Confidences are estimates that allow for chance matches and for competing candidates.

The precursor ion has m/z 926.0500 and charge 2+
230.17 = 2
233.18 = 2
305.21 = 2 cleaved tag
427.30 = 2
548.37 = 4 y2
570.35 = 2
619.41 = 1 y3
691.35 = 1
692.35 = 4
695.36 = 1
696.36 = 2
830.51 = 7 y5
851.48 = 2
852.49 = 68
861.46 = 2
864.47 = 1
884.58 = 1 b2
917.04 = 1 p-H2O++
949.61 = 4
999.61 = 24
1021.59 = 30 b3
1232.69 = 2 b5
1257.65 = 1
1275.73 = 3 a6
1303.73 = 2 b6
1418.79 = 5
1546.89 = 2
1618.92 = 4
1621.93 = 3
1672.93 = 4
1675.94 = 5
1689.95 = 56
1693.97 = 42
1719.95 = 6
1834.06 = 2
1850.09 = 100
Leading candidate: (+304.21)-FK(+304.21)DPNAPK(+304.21) with a sodium ion in place of a proton (+21.982 Da) (unlocalised)
Confidence in the match: 0.40
Precursor neutral mass: 1850.085 Da

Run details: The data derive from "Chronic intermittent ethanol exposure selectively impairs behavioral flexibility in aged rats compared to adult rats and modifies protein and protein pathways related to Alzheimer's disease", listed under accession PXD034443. The sample analysed here came from Rattus norvegicus. Recorded for this sample: material: hippocampus; time: aged (70 weeks old at start); tmt mix: ethanol gavage and water gavage rats; fraction: 16. Enzymatic digestion was performed using trypsin. MS/MS acquired on Q Exactive HF.